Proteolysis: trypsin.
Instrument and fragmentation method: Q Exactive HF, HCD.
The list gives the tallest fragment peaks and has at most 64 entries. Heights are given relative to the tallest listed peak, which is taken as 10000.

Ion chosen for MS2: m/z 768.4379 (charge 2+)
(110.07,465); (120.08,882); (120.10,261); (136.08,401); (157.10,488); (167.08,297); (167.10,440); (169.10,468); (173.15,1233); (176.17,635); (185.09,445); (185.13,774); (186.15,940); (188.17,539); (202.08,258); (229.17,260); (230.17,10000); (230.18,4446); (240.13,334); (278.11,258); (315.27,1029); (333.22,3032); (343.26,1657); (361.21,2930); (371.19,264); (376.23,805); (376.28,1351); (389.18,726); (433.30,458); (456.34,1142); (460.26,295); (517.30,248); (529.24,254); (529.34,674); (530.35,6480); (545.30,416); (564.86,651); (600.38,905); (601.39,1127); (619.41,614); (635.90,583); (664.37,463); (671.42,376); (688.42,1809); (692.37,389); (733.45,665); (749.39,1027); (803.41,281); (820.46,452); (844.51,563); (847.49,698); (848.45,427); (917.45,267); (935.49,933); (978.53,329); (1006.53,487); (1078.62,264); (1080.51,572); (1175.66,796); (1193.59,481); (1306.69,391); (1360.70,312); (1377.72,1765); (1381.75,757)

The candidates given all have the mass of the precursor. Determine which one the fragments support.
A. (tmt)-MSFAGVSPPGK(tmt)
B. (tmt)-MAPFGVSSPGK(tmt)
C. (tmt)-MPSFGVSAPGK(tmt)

Candidate C, (tmt)-MPSFGVSAPGK(tmt). Matched b and y ions by option: 6 for A, 6 for B and 15 for C.

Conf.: confident
Explained peaks: 376.28 is y1, 433.30 is y2, 530.35 is y3, 601.39 is y4, 688.42 is y5, 844.51 is y7, 1078.62 is y9, 1175.66 is y10, 361.21 is b1, 545.30 is b3, 692.37 is b4, 749.39 is b5, 848.45 is b6, 935.49 is b7, 1006.53 is b8, 333.22 is a1, 517.30 is a3, 664.37 is a4, 820.46 is a6, 978.53 is a8, 389.18 is internal-PSFG, 120.08 is F immonium, 230.17 is intact tag